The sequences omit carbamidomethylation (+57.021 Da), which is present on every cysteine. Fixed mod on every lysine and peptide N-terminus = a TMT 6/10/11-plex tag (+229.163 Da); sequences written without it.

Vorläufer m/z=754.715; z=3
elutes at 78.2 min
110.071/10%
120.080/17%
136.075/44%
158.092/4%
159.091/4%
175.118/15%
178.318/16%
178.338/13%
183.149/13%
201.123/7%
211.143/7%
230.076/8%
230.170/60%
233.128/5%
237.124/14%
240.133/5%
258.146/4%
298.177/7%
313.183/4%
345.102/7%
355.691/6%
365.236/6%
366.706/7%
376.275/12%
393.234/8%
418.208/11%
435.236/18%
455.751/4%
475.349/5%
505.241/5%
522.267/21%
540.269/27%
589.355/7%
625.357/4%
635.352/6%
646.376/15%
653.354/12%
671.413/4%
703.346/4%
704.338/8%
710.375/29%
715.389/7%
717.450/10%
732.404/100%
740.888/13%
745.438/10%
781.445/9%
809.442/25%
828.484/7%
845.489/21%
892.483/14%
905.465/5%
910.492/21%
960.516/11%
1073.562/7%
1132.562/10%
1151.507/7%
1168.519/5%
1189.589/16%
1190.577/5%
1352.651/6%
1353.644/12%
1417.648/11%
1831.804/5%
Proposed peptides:
* YM[Oxidation]IGVTYGGDDIPLSPYR | 0.99
PTMs: oxidation on M2; Explained intensity: 74%; Backbone bonds with an ion: 15 of 17; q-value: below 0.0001; Species: Homo sapiens; Neutral mass: 2261.123 Da
Ions assigned: 732.404: y6, 230.170: tag ion, 136.075: imm(Y), 710.375: b4, 540.269: b2, 809.442: b5, 522.267: y4, 845.489: y7, 910.492: b6, 435.236: y3, 1189.589: y11, 175.118: y1, 646.376: b4-CH4SO, 892.483: b6-H2O, 183.149: internal IP-CO, 653.354: b3, 960.516: y8, 418.208: y3-NH3, 1417.648: b11, 1132.562: y10, 781.445: a5, 230.076: internal GGD, 393.234: b1, 366.706: y6 2+, 1073.562: b7, 211.143: internal IP, 201.123: internal VT, 345.102: internal GGDD, 298.177: internal PLS, 589.355: b3-CH4SO, 635.352: y5, 365.236: a1, 1352.651: y12, 240.133: internal GVT-H2O, 505.241: y4-NH3, 625.357: a3, 258.146: internal GVT, 158.092: y1-NH3

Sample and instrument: The sample was sourced from Homo sapiens. Conditions of this sample: material: cultured cells. The digest was prepared with trypsin. Setup: Orbitrap Fusion Lumos, HCD.